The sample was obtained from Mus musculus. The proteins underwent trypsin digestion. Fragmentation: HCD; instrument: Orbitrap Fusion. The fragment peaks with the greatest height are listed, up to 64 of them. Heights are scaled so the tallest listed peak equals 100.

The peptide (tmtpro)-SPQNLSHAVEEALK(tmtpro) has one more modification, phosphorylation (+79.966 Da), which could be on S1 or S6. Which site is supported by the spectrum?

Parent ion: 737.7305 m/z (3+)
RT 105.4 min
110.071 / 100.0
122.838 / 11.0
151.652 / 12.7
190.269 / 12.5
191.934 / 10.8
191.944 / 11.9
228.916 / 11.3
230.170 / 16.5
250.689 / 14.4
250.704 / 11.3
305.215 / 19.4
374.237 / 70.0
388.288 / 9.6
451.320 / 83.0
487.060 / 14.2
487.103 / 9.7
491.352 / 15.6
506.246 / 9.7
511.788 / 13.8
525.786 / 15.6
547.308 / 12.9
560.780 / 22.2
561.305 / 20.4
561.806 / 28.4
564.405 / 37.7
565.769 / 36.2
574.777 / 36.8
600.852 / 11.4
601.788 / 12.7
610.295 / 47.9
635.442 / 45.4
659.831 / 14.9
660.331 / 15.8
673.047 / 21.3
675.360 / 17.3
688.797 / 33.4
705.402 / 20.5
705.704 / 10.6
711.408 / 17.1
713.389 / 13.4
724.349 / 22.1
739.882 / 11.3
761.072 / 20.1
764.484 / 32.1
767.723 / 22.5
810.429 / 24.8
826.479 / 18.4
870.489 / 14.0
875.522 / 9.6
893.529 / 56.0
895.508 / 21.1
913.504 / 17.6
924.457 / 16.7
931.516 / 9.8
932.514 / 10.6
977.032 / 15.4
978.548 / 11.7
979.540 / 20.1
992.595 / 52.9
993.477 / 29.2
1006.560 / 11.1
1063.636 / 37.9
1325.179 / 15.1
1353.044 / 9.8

The site that agrees with y13 2+ at 870.489 and b5 at 924.457 is S1 and not S6. So it is S1: (tmtpro)-S(ph)PQNLSHAVEEALK(tmtpro).

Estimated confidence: 99%
Marked peaks: 110.071: H immonium, 305.215: intact tag, 374.237: y4-NH3 2+, 451.320: y1, 525.786: b7-H3PO4 2+, 561.305: b8-H3PO4 2+, 561.806: b8-H3PO4 2+ isotope, 564.405: y2, 565.769: b7-H2O 2+, 574.777: b7 2+, 600.852: y8 2+, 601.788: b8-NH3 2+, 610.295: b8 2+, 635.442: y3, 659.831: b9 2+, 660.331: b9 2+ isotope, 675.360: b10-H3PO4 2+, 713.389: b4-H3PO4, 724.349: b10 2+, 739.882: b11-H3PO4 2+, 764.484: y4, 826.479: b5-H3PO4, 870.489: y13 2+, 875.522: y5-H2O, 893.529: y5, 913.504: b6-H3PO4, 924.457: b5, 992.595: y6, 993.477: b6-H2O, 1063.636: y7